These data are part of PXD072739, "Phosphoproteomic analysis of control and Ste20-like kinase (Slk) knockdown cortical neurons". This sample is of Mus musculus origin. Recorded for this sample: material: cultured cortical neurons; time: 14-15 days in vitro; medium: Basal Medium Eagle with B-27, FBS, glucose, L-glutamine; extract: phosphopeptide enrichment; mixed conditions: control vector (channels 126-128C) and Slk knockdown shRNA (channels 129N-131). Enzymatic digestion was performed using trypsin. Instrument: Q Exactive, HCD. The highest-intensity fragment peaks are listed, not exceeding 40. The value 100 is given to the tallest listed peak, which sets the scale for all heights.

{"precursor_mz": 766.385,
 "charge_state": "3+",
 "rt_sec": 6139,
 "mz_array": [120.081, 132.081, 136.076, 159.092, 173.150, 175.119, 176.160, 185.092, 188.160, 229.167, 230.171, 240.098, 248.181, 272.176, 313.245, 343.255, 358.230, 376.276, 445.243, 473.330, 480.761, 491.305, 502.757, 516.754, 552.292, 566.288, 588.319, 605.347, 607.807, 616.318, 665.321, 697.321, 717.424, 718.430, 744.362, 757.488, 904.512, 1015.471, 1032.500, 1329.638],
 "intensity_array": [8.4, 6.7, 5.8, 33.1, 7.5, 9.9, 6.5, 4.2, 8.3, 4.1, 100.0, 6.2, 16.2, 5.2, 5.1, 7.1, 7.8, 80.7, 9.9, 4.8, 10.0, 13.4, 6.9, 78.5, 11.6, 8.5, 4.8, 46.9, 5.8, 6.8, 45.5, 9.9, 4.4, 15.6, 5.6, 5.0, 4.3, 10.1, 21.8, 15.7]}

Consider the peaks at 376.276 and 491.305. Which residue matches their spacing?
The interval measures 115.029 and matches aspartate (D), residue mass 115.027.

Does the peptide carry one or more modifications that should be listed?
Yes, this peptide has a TMT 6/10/11-plex tag on the N-terminus, carbamidomethylation on C4, oxidation on M8 and a TMT 6/10/11-plex tag on K14.

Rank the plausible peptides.
(+229.16)-LREC(+57.02)EDVM(+15.99)DWINDK(+229.16)
Reliability: 0.99

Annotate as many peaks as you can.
[(376.276, "y1"), (491.305, "y2"), (605.347, "y3"), (718.430, "y4"), (904.512, "y5"), (343.255, "b1"), (1032.500, "b6"), (516.754, "b6²⁺"), (566.288, "b7²⁺"), (697.321, "b9²⁺"), (588.319, "y3-NH3"), (1015.471, "b6-NH3"), (1329.638, "b9-CH4SO"), (159.092, "imm(W)"), (230.171, "cleaved tag")]